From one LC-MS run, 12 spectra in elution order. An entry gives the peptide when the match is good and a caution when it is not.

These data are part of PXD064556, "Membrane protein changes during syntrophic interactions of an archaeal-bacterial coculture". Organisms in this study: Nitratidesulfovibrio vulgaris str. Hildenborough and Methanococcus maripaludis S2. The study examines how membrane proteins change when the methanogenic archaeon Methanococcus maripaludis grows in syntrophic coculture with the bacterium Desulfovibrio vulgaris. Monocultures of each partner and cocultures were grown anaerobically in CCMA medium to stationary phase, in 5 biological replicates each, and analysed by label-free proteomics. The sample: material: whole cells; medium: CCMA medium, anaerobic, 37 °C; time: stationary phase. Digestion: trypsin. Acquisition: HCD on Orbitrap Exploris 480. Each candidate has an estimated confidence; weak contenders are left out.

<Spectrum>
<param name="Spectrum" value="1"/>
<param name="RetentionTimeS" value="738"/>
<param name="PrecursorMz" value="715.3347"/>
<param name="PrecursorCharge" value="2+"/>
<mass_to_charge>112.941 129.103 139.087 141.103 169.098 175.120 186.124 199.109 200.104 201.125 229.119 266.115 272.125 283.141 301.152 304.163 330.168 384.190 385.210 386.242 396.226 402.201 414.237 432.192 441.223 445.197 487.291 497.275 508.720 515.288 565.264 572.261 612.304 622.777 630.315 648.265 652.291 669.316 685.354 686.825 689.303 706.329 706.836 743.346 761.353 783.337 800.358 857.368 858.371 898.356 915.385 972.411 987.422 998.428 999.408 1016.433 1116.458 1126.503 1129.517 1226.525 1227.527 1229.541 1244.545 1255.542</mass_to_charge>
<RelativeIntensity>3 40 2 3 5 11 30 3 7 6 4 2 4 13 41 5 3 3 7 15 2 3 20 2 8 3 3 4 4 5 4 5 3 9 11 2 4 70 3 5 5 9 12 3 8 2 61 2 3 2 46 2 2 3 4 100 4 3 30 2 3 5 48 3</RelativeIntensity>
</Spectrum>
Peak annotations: 175.120 is y(1) | 304.163 is y(2) | 441.223 is y(3) | 572.261 is y(4) | 669.316 is y(5) | 800.358 is y(6) | 915.385 is y(7) | 1016.433 is y(8) | 508.720 is y(8)(2+) | 1129.517 is y(9) | 565.264 is y(9)(2+) | 1244.545 is y(10) | 622.777 is y(10)(2+) | 686.825 is y(11)(2+) | 186.124 is b(2) | 301.152 is b(3) | 414.237 is b(4) | 515.288 is b(5) | 630.315 is b(6) | 761.353 is b(7) | 1126.503 is b(10) | 1255.542 is b(11) | 652.291 is y(5)-NH3 | 783.337 is y(6)-NH3 | 898.356 is y(7)-NH3 | 998.428 is y(8)-H2O | 999.408 is y(8)-NH3 | 1226.525 is y(10)-H2O | 1227.527 is y(10)-NH3 | 169.098 is b(2)-NH3 | 283.141 is b(3)-H2O | 396.226 is b(4)-H2O | 497.275 is b(5)-H2O | 612.304 is b(6)-H2O | 743.346 is b(7)-H2O | 386.242 is a(4) | 487.291 is a(5) | 706.329 is precursor-H2O(2+) | 201.125 is internal-DI-CO | 229.119 is internal-DI | 330.168 is internal-DIT | 445.197 is internal-DITD | 706.836 is precursor-H2O(2+)+i
Likeliest peptide: GKDITDMPMHER (99%)

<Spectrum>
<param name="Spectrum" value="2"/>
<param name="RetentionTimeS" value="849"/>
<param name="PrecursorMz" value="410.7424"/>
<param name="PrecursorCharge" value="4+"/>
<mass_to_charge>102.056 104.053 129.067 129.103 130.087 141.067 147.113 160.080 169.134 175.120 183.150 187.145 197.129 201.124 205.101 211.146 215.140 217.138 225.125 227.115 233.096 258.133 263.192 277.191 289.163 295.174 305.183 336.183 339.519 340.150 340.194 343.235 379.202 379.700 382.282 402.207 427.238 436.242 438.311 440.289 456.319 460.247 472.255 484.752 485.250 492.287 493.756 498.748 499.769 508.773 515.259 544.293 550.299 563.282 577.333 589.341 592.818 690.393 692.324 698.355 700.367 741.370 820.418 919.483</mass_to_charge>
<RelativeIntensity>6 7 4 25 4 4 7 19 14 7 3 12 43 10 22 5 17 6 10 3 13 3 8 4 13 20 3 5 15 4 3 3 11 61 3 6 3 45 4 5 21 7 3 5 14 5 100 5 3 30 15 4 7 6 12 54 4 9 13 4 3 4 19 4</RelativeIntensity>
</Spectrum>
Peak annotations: 147.113 is y(1) | 305.183 is y(3) | 563.282 is y(6) | 692.324 is y(7) | 820.418 is y(8) | 919.483 is y(9) | 460.247 is y(9)(2+) | 508.773 is y(10)(2+) | 339.519 is y(10)(3+) | 544.293 is y(11)(2+) | 592.818 is y(12)(2+) | 215.140 is b(2) | 343.235 is b(3) | 456.319 is b(4) | 277.191 is b(5)(2+) | 129.103 is y(1)-H2O | 130.087 is y(1)-NH3 | 201.124 is y(2)-NH3 | 499.769 is y(10)-H2O(2+) | 197.129 is b(2)-H2O | 438.311 is b(4)-H2O | 187.145 is a(2) | 102.056 is imm(E)
Likeliest peptide: TIKLPAPVKEGNSSAK (99%)

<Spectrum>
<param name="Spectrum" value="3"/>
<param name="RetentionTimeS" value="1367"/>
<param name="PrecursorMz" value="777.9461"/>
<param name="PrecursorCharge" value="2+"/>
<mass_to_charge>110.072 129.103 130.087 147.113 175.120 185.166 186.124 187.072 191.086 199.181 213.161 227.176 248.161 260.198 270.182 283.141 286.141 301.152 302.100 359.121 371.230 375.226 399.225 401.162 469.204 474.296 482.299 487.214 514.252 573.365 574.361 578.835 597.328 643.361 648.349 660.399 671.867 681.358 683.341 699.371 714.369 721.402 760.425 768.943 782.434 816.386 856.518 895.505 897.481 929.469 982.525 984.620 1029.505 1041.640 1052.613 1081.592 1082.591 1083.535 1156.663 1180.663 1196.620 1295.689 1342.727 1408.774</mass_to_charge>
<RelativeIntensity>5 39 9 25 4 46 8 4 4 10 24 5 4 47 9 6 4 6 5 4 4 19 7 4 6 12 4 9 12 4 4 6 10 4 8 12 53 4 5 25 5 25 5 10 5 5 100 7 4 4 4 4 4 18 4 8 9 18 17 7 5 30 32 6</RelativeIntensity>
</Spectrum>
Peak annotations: 147.113 is y(1) | 260.198 is y(2) | 375.226 is y(3) | 474.296 is y(4) | 573.365 is y(5) | 660.399 is y(6) | 856.518 is y(8) | 984.620 is y(9) | 1041.640 is y(10) | 1156.663 is y(11) | 578.835 is y(11)(2+) | 643.361 is y(12)(2+) | 1342.727 is y(13) | 671.867 is y(13)(2+) | 721.402 is y(14)(2+) | 213.161 is b(2) | 270.182 is b(3) | 399.225 is b(4) | 514.252 is b(5) | 699.371 is b(7) | 982.525 is b(10) | 1081.592 is b(11) | 1180.663 is b(12) | 1295.689 is b(13) | 648.349 is b(13)(2+) | 1408.774 is b(14) | 129.103 is y(1)-H2O | 130.087 is y(1)-NH3 | 371.230 is y(7)-H2O(2+) | 681.358 is b(7)-H2O | 185.166 is a(2) | 768.943 is precursor-H2O(2+) | 186.124 is internal-GK | 187.072 is internal-GE | 286.141 is internal-VGE | 301.152 is internal-DGK | 302.100 is internal-GED | 359.121 is internal-GEDG | 482.299 is internal-PVSVV | 597.328 is internal-PVSVVD | 1082.591 is b(11)+i
Likeliest peptide: LVGEDGKPVSVVDLK (99%)

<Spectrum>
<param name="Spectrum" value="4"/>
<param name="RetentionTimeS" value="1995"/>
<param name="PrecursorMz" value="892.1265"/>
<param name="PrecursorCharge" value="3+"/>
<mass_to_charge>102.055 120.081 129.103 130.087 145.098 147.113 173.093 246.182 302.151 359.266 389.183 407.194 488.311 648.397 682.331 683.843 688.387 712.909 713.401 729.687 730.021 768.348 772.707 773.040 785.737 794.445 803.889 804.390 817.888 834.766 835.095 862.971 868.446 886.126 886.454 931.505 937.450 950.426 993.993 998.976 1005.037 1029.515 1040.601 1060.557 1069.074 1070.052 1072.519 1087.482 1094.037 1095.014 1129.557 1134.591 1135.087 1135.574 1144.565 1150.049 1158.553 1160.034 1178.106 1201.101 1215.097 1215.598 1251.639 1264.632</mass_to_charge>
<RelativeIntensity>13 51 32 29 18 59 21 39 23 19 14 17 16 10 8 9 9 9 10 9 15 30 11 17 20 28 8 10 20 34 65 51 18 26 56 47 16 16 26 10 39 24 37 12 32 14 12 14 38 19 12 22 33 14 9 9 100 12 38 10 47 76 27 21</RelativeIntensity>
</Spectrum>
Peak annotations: 147.113 is y(1) | 246.182 is y(2) | 359.266 is y(3) | 488.311 is y(4) | 688.387 is y(6) | 1040.601 is y(10) | 648.397 is y(12)(2+) | 712.909 is y(13)(2+) | 794.445 is y(14)(2+) | 862.971 is y(15)(2+) | 931.505 is y(16)(2+) | 1005.037 is y(17)(2+) | 1069.074 is y(18)(2+) | 1134.591 is y(19)(2+) | 1178.106 is y(20)(2+) | 785.737 is y(20)(3+) | 1251.639 is y(21)(2+) | 834.766 is y(21)(3+) | 868.446 is y(22)(3+) | 173.093 is b(2) | 407.194 is b(4) | 950.426 is b(8) | 1087.482 is b(9) | 768.348 is b(12)(2+) | 817.888 is b(13)(2+) | 937.450 is b(16)(2+) | 993.993 is b(17)(2+) | 1029.515 is b(18)(2+) | 1094.037 is b(19)(2+) | 1158.553 is b(20)(2+) | 1215.097 is b(21)(2+) | 1264.632 is b(22)(2+) | 129.103 is y(1)-H2O | 130.087 is y(1)-NH3 | 1060.557 is y(18)-NH3(2+) | 302.151 is b(3)-H2O | 389.183 is b(4)-H2O | 1150.049 is b(20)-NH3(2+) | 145.098 is a(2) | 886.126 is precursor-H2O(3+) | 886.454 is precursor-NH3(3+) | 102.055 is imm(E) | 120.081 is imm(F) | 835.095 is y(21)(3+)+i | 1135.087 is y(19)(2+)+i | 1215.598 is b(21)(2+)+i
Likeliest peptide: ATFSMQFHHYERVPAALAEELVK (99%)

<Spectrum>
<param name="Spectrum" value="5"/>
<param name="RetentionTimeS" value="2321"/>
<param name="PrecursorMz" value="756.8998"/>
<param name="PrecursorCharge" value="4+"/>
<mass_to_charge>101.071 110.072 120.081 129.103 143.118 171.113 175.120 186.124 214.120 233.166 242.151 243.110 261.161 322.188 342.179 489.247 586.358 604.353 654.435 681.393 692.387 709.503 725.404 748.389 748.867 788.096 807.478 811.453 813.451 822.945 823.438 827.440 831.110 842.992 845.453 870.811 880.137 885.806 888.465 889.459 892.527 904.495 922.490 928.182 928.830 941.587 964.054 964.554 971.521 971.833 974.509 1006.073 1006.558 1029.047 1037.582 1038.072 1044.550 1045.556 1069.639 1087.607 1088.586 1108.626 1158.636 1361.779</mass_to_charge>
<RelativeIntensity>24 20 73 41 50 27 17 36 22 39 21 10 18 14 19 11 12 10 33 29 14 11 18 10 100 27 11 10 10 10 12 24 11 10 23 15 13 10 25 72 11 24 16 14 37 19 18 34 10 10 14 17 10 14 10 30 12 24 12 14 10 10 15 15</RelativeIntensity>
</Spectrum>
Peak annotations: 1108.626 is y(9) | 604.353 is y(10)(2+) | 1361.779 is y(12) | 681.393 is y(12)(2+) | 261.161 is b(2) | 129.103 is y(1)-H2O | 233.166 is a(2) | 101.071 is imm(Q) | 110.072 is imm(H) | 120.081 is imm(F)
Likeliest peptide: FLSQPFHVAETFTGTPGVYVKLEDTIK (60%); or anything else (40%)

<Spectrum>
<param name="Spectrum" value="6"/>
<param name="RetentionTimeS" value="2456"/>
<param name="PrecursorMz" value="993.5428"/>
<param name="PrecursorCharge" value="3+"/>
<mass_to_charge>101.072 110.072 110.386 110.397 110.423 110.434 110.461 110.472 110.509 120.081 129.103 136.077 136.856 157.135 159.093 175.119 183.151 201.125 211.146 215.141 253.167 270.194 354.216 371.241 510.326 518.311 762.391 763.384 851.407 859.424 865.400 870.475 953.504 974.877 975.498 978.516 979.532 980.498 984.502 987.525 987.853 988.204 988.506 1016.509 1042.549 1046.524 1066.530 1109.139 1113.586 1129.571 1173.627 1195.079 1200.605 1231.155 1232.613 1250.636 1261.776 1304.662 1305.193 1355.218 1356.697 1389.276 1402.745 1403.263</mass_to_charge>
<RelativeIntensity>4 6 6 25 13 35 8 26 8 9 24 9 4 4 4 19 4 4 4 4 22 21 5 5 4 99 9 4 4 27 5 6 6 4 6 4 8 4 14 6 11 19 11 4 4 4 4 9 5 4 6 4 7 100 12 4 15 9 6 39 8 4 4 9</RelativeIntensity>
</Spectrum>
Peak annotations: 175.119 is y(1) | 371.241 is y(3) | 518.311 is y(4) | 762.391 is y(6) | 859.424 is y(14)(2+) | 980.498 is y(16)(2+) | 1129.571 is y(19)(2+) | 1200.605 is y(21)(2+) | 1355.218 is y(24)(2+) | 270.194 is b(2) | 510.326 is b(10)(2+) | 1261.776 is b(12) | 1109.139 is b(20)(2+) | 1173.627 is b(21)(2+) | 1231.155 is b(22)(2+) | 1304.662 is b(23)(2+) | 1402.745 is b(25)(2+) | 354.216 is y(3)-NH3 | 253.167 is b(2)-NH3 | 987.525 is precursor-H2O(3+) | 987.853 is precursor-NH3(3+) | 183.151 is internal-PI-CO | 201.125 is internal-SL | 211.146 is internal-PI | 101.072 is imm(Q) | 120.081 is imm(F)
Likeliest peptide: LRPIVAAINALEPQMQSLRDEDFPVR (90%)

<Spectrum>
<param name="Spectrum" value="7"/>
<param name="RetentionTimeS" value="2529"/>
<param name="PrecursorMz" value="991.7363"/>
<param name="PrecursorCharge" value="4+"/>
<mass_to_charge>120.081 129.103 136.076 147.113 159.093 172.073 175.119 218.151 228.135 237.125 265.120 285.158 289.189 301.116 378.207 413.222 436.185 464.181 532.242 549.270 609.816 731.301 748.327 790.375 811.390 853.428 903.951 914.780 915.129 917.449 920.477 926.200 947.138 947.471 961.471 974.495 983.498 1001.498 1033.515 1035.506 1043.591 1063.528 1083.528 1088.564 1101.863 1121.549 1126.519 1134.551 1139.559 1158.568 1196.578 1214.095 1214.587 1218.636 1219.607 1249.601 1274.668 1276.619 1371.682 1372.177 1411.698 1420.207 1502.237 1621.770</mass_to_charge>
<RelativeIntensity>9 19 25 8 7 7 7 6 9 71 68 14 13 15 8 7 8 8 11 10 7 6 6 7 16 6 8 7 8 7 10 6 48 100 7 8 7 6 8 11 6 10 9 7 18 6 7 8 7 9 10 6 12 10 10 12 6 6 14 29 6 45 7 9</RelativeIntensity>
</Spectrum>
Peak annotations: 147.113 is y(1) | 218.151 is y(2) | 289.189 is y(3) | 920.477 is y(8) | 1035.506 is y(9) | 1134.551 is y(10) | 1249.601 is y(11) | 1621.770 is y(15) | 811.390 is y(15)(2+) | 903.951 is y(17)(2+) | 961.471 is y(18)(2+) | 1214.095 is y(22)(2+) | 1371.682 is y(25)(2+) | 914.780 is y(25)(3+) | 1420.207 is y(26)(2+) | 947.138 is y(26)(3+) | 1001.498 is y(27)(3+) | 265.120 is b(2) | 378.207 is b(3) | 549.270 is b(5) | 129.103 is y(1)-H2O | 1411.698 is y(26)-NH3(2+) | 532.242 is b(5)-NH3 | 237.125 is a(2) | 172.073 is internal-NG | 228.135 is internal-IN | 285.158 is internal-ING | 301.116 is internal-DAN | 413.222 is internal-PPFA | 464.181 is internal-DANY | 120.081 is imm(F) | 136.076 is imm(Y) | 159.093 is imm(W) | 947.471 is y(26)(3+)+i | 1214.587 is y(22)(2+)+i | 1372.177 is y(25)(2+)+i
Likeliest peptide: TYINGIDANYPPFAYVDKDGKPAGFDVDSMNWIAAK (90%)

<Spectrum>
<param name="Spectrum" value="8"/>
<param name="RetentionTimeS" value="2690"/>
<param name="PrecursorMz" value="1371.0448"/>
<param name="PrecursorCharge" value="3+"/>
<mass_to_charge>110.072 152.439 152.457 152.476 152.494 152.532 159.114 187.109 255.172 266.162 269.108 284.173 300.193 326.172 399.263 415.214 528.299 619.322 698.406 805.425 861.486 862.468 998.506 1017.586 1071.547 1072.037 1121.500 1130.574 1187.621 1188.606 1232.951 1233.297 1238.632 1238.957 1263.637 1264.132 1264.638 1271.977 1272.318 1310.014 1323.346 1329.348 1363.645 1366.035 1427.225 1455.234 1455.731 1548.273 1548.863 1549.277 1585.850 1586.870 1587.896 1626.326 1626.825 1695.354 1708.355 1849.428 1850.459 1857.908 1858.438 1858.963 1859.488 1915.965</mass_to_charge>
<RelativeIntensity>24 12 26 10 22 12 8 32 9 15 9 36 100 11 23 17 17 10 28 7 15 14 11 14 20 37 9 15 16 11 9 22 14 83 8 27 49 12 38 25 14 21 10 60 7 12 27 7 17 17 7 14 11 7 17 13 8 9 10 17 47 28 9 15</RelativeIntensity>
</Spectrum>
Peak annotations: 284.173 is y(2) | 415.214 is y(3) | 528.299 is y(4) | 698.406 is y(6) | 998.506 is y(10) | 1263.637 is y(24)(2+) | 187.109 is b(2) | 300.193 is b(3) | 399.263 is b(4) | 861.486 is b(8) | 1017.586 is b(10) | 266.162 is y(2)-H2O | 159.114 is a(2) | 326.172 is internal-PLD | 619.322 is internal-PLDHGV | 110.072 is imm(H)
Likeliest peptide: SVIVPLDHGVSVGPIDGLVDMRDTVNQVAEGGADAVLMHK (90%)

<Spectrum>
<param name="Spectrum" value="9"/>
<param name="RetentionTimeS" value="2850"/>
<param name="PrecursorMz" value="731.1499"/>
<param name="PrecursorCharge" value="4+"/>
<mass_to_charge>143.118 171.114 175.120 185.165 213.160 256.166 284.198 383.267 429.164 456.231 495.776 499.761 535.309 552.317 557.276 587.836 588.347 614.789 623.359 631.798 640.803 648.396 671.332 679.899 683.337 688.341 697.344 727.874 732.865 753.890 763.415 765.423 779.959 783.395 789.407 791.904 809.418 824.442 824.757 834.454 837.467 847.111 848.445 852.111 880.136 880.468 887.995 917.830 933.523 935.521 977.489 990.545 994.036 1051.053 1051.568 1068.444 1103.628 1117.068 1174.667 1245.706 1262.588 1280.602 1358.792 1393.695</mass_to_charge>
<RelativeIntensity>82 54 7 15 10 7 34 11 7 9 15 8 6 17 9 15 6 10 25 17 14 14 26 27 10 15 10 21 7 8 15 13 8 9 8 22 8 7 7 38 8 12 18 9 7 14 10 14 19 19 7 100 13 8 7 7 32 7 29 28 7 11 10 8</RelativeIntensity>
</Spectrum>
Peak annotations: 175.120 is y(1) | 535.309 is y(4) | 648.396 is y(5) | 763.415 is y(6) | 834.454 is y(7) | 933.523 is y(8) | 990.545 is y(9) | 495.776 is y(9)(2+) | 1103.628 is y(10) | 552.317 is y(10)(2+) | 1174.667 is y(11) | 587.836 is y(11)(2+) | 1245.706 is y(12) | 623.359 is y(12)(2+) | 1358.792 is y(13) | 679.899 is y(13)(2+) | 779.959 is y(15)(2+) | 837.467 is y(16)(2+) | 887.995 is y(17)(2+) | 994.036 is y(19)(2+) | 1051.053 is y(20)(2+) | 809.418 is y(23)(3+) | 847.111 is y(24)(3+) | 880.136 is y(25)(3+) | 917.830 is y(26)(3+) | 171.114 is b(2) | 284.198 is b(3) | 383.267 is b(4) | 935.521 is b(9) | 143.118 is a(2) | 185.165 is internal-VL-CO | 213.160 is internal-VL | 256.166 is internal-IAA | 429.164 is internal-PDTD | 880.468 is y(25)(3+)+i
Likeliest peptide: AVLVLGHMNPDTDSIIAAIGVADLMTKR (99%)

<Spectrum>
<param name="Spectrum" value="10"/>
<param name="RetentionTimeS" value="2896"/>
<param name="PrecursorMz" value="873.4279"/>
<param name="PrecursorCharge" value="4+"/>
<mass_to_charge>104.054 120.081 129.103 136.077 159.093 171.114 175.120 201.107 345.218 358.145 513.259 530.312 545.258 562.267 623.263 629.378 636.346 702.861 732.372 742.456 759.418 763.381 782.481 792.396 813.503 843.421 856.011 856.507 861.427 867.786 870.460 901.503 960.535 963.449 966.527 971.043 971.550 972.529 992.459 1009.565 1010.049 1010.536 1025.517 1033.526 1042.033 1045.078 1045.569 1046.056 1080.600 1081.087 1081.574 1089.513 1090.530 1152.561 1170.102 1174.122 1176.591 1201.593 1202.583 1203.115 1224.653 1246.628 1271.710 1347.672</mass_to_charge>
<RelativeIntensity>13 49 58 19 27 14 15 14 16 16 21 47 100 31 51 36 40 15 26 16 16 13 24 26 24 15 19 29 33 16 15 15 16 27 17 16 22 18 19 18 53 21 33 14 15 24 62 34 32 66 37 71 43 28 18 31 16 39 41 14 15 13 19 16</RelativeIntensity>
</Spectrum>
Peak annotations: 562.267 is y(6) | 732.372 is y(8) | 992.459 is y(10) | 1089.513 is y(11) | 545.258 is y(11)(2+) | 843.421 is y(24)(3+) | 623.263 is b(5) | 1201.593 is b(21)(2+) | 129.103 is y(1)-H2O | 513.259 is y(11)-CH4SO(2+) | 1025.517 is y(20)-H2O(2+) | 1090.530 is y(21)-NH3(2+) | 358.145 is internal-PME | 104.054 is imm(M) | 120.081 is imm(F)
Likeliest peptide: M(ox)FGRDPKDPFSEIFKVFGMGVPMEGLGGPM(ox)GK (60%); or anything else (40%)

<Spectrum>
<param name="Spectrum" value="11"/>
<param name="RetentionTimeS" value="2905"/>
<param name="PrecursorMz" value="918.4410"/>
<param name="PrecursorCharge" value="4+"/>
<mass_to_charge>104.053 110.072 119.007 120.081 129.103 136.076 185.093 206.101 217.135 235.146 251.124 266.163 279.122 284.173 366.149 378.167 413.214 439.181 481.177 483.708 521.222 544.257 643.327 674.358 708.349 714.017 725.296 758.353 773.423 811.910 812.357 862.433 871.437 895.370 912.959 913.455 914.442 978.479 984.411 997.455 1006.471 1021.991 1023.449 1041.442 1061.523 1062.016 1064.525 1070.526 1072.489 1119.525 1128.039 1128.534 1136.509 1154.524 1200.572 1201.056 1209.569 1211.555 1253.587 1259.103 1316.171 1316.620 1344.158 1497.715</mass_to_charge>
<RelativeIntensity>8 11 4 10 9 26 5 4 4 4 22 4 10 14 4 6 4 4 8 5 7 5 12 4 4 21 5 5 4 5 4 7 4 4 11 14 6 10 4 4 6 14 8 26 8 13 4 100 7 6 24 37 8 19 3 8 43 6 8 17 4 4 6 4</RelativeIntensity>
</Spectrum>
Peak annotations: 284.173 is y(2) | 413.214 is y(3) | 544.257 is y(4) | 643.327 is y(5) | 758.353 is y(6) | 871.437 is y(7) | 811.910 is y(13)(2+) | 862.433 is y(14)(2+) | 912.959 is y(15)(2+) | 978.479 is y(16)(2+) | 1021.991 is y(17)(2+) | 1070.526 is y(18)(2+) | 714.017 is y(18)(3+) | 1128.039 is y(19)(2+) | 1209.569 is y(20)(2+) | 1259.103 is y(21)(2+) | 1344.158 is y(23)(2+) | 279.122 is b(2) | 366.149 is b(3) | 481.177 is b(4) | 725.296 is b(6) | 984.411 is b(9) | 1041.442 is b(10) | 1154.524 is b(11) | 1253.587 is b(12) | 129.103 is y(1)-H2O | 266.163 is y(2)-H2O | 1061.523 is y(18)-H2O(2+) | 1062.016 is y(18)-NH3(2+) | 1119.525 is y(19)-NH3(2+) | 1200.572 is y(20)-H2O(2+) | 1201.056 is y(20)-NH3(2+) | 895.370 is b(8)-H2O | 1136.509 is b(11)-H2O | 251.124 is a(2) | 185.093 is internal-PS | 378.167 is internal-VYD | 104.053 is imm(M) | 110.072 is imm(H) | 120.081 is imm(F) | 136.076 is imm(Y) | 913.455 is y(15)(2+)+i | 1128.534 is y(19)(2+)+i
Likeliest peptide: MFSDPFSTAGLVYDPSMTTGFRYEVLDVMEHK (90%)

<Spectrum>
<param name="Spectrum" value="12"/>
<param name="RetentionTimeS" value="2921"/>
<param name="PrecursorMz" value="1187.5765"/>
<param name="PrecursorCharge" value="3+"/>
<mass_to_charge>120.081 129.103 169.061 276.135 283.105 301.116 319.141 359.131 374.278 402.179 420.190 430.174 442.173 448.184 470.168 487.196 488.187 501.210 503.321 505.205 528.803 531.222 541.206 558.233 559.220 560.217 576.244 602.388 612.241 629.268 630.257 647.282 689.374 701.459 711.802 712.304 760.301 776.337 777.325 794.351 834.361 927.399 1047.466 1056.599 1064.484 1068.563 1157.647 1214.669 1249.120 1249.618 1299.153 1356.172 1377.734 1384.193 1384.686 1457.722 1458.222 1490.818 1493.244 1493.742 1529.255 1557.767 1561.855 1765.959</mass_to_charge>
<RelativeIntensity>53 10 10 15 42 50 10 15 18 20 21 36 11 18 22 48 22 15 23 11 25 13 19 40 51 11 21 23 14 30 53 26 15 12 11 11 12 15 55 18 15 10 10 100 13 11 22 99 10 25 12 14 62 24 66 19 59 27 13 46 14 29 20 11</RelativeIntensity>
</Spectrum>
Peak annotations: 374.278 is y(3) | 503.321 is y(4) | 602.388 is y(5) | 701.459 is y(6) | 1056.599 is y(9) | 528.803 is y(9)(2+) | 1157.647 is y(10) | 1214.669 is y(11) | 1377.734 is y(12) | 689.374 is y(12)(2+) | 1490.818 is y(13) | 1561.855 is y(14) | 1765.959 is y(16) | 1249.120 is y(22)(2+) | 1384.193 is y(25)(2+) | 1457.722 is y(26)(2+) | 1493.244 is y(27)(2+) | 301.116 is b(3) | 448.184 is b(4) | 505.205 is b(5) | 576.244 is b(6) | 647.282 is b(7) | 794.351 is b(8) | 1064.484 is b(11) | 129.103 is y(1)-H2O | 169.061 is b(2)-H2O | 283.105 is b(3)-H2O | 430.174 is b(4)-H2O | 487.196 is b(5)-H2O | 558.233 is b(6)-H2O | 559.220 is b(6)-NH3 | 629.268 is b(7)-H2O | 630.257 is b(7)-NH3 | 776.337 is b(8)-H2O | 777.325 is b(8)-NH3 | 1047.466 is b(11)-NH3 | 420.190 is a(4) | 276.135 is internal-FGA | 319.141 is internal-GNF | 120.081 is imm(F) | 1249.618 is y(22)(2+)+i | 1384.686 is y(25)(2+)+i | 1458.222 is y(26)(2+)+i
Likeliest peptide: EGNFGAAFGNVDENMLEGFALYGTPEEVVEKVK (99%)